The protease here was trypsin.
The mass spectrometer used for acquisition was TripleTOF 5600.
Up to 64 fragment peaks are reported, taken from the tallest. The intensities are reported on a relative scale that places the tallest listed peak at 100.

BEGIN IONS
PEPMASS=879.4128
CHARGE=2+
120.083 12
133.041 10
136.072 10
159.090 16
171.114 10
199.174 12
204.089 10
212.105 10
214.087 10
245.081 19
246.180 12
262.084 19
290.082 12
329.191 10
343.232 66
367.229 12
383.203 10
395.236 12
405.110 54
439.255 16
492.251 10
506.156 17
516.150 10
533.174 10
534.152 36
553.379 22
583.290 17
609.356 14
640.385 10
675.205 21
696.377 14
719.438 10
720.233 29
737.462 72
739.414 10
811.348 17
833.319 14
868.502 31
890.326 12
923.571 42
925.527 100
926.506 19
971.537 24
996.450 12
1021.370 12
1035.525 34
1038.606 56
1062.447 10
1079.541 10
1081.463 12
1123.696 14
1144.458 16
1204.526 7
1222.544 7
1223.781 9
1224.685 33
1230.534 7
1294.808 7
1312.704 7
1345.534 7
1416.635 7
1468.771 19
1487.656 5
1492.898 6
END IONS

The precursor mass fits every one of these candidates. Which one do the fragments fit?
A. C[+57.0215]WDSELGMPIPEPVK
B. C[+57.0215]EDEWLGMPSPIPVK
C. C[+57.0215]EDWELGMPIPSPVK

C[+57.0215]EDEWLGMPSPIPVK (B).

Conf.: secure, 99%
What each peak is: {"925.53": "y9", "737.46": "y7", "343.23": "y3", "1038.61": "y10", "405.11": "b3", "534.15": "b4", "1224.69": "y11", "868.50": "y8", "720.23": "b5", "553.38": "y5", "262.08": "a2", "1468.77": "y13", "506.16": "a4", "159.09": "immonium W", "833.32": "b6", "890.33": "b7", "246.18": "y2", "290.08": "b2", "1021.37": "b8", "133.04": "a1", "171.11": "internal LG", "719.44": "y7-H2O"}